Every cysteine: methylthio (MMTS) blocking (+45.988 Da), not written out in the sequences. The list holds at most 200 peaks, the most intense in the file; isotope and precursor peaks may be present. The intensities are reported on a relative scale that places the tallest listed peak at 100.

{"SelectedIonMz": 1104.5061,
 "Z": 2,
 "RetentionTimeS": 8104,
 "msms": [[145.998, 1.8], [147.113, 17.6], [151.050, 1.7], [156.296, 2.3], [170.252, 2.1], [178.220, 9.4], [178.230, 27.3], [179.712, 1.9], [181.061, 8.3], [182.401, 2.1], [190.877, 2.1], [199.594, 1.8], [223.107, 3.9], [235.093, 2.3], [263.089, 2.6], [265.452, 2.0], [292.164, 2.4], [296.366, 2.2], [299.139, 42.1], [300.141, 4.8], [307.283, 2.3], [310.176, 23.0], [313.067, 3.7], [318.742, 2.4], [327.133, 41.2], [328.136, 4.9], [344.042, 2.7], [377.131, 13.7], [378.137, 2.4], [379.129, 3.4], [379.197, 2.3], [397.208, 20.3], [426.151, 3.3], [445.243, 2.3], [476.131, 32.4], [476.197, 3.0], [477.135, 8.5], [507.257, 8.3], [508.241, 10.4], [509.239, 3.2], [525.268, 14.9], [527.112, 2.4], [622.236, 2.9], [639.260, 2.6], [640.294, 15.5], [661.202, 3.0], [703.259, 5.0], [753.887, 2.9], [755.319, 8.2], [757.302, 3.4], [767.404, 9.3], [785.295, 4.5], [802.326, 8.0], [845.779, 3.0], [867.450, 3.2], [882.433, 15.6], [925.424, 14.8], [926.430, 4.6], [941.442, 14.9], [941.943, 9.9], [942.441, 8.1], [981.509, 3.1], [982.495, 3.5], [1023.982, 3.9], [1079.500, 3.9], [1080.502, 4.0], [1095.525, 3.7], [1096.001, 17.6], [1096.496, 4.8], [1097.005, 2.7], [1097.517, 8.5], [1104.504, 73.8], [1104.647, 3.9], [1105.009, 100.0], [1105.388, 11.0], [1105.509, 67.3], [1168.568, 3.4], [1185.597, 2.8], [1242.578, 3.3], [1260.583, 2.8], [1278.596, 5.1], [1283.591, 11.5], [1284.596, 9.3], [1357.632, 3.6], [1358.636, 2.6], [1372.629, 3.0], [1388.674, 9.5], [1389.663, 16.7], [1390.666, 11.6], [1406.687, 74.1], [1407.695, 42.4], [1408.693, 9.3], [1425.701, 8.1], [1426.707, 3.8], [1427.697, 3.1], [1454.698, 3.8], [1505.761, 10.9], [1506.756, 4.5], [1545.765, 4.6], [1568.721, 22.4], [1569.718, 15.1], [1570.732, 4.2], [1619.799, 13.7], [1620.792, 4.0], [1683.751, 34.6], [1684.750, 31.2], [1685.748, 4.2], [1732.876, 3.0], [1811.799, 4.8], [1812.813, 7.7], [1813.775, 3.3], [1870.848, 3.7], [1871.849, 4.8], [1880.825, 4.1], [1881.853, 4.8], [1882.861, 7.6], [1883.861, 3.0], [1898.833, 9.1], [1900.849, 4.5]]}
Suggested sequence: YYCLNVPLRDGIDDQSYK
Posterior probability: 99%
Close rivals: none
Theoretical neutral mass: 2207.0027 Da
Precursor error: -2.3 ppm
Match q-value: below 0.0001
Protein match: Histone deacetylase 3 (Hdac3, O88895)
Residues: 216-233
Species: Mus musculus
Fragment annotation: 147.113 (y1), 235.093 (internal-CL-CO), 263.089 (internal-CL), 292.164 (y2-H2O), 299.139 (a2), 300.141 (a2 13C), 310.176 (y2), 313.067 (internal-YC), 327.133 (b2), 328.136 (b2 13C), 377.131 (internal-CLN), 378.137 (internal-CLN 13C), 379.197 (y3-H2O), 397.208 (y3), 426.151 (internal-YCL), 476.131 (b3), 476.197 (internal-CLNV), 477.135 (b3 13C), 507.257 (y4-H2O), 508.241 (y4-NH3), 525.268 (y4), 640.294 (y5), 703.259 (b5), 755.319 (y6), 785.295 (b6-NH3), 802.326 (b6), 925.424 (y8), 926.430 (y8 13C), 941.442 (y16^2+), 941.943 (y16^2+ 13C), 942.441 (y16^2+ 13C2), 1096.001 (p-NH3^2+), 1096.496 (p-NH3^2+ 13C), 1097.005 (p-NH3^2+ 13C2), 1104.504 (p^2+), 1105.009 (p^2+ 13C), 1105.509 (p^2+ 13C2), 1168.568 (b9), 1283.591 (b10), 1284.596 (b10 13C), 1388.674 (y12-H2O), 1389.663 (y12-NH3), 1390.666 (y12-NH3 13C), 1406.687 (y12), 1407.695 (y12 13C), 1408.693 (y12 13C2), 1505.761 (y13), 1506.756 (y13 13C), 1568.721 (b13), 1569.718 (b13 13C), 1570.732 (b13 13C2), 1619.799 (y14), 1620.792 (y14 13C), 1683.751 (b14), 1684.750 (b14 13C), 1685.748 (b14 13C2), 1732.876 (y15), 1811.799 (b15), 1812.813 (b15 13C), 1870.848 (a16), 1871.849 (a16 13C), 1880.825 (b16-H2O), 1898.833 (b16)

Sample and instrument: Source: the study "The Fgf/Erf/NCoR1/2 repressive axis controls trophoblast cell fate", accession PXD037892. organism=Mus musculus. Experimental condition: strain: TSGFP trophoblast stem cell line; material: trophoblast stem cells; genotype: Tbl1x-3xFlag overexpression; treatment: PD0325901; dose: 3 µM; extract: anti-FLAG co-immunoprecipitation of nuclear extract, on-bead digest; method: Orbitrap Fusion Lumos. Enzyme used for proteolysis: trypsin. MS2 fragmentation method: HCD.